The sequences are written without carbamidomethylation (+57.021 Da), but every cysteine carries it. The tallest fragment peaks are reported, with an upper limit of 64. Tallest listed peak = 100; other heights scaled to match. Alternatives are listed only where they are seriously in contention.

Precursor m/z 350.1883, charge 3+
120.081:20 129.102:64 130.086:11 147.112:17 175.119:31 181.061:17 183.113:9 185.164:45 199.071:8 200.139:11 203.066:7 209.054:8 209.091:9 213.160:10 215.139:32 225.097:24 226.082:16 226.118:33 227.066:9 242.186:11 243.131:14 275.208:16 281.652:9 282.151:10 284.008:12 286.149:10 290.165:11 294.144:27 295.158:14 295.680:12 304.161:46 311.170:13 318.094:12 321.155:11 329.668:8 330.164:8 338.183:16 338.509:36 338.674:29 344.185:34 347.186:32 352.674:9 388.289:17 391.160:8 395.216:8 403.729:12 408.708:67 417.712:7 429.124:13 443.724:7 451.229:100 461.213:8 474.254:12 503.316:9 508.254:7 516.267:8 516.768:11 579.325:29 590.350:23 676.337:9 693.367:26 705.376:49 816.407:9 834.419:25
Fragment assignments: y(1) +R (175.119), y(2) +E (304.161), y(3) +F (451.229), y(3)++ (226.118), y(4) +K (579.325), y(4)++ (290.165), y(5) +N (693.367), y(5)++ (347.186), y(6)++ +I (403.729), y(2)-H2O (286.149), y(4)-NH3++ (281.652), y(5)-NH3 (676.337), y(5)-NH3++ (338.674), y(6)-NH3++ (395.216), b(2)-H2O (225.097), b(2)-NH3 (226.082), b(3)-H2O (338.183), precursor-H2O+++ (344.185), imm(F) (120.081)
Top hit: QNINKFER 99%
Modified residues: none
Backbone bonds with an ion: 6 of 7
Species: Homo sapiens
Residues whose order the peaks leave open: Q1-N2

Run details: This sample is of Homo sapiens origin. Digestion of the proteins employed trypsin. The spectra were recorded with HCD fragmentation.